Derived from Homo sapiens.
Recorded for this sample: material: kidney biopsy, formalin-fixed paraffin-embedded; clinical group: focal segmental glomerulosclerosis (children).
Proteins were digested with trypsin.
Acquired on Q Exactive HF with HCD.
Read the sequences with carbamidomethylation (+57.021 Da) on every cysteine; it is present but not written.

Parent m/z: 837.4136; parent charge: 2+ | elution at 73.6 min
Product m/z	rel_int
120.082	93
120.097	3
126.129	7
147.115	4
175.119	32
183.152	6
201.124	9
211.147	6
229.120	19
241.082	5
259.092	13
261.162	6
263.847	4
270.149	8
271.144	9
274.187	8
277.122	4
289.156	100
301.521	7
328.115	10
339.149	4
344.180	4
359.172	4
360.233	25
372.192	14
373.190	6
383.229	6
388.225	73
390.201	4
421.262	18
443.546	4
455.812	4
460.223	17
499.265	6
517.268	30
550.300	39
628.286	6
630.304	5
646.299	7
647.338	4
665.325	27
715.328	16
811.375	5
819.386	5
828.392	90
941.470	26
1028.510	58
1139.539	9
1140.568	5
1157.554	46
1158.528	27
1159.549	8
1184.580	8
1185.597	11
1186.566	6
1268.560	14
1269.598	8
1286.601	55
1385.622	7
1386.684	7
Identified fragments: b2+ (289.156), Imm-F (120.082), y6+ (828.392), b3+ (388.225), y8+ (1028.510), y10+ (1286.601), y9+ (1157.554), y4+ (550.300), y1+ (175.119), b4+ (517.268), y5+ (665.325), y7+ (941.470), a3+ (360.233), internal VE (229.120), y3+ (421.262), b6-H2O+ (715.328), internal EE (259.092), b2-H2O+ (271.144), internal SI (201.124), y9-H2O+ (1139.539), y2+ (274.187), b5+ (646.299), a2+ (261.162), internal EE-H2O (241.082), y6-NH3+ (811.375), internal EF (277.122)
Possible sequences:
1. [Formyl]-IFVEESIYDEFVR - fairly high
Formula: C78H112N16O25 | Monoisotopic mass: 1672.7985 Da | Bond coverage: 11 of 12 | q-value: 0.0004 | From protein: Aldehyde dehydrogenase 1A1 (ALDH1A1, P00352) | Neutral mass: 1672.813 Da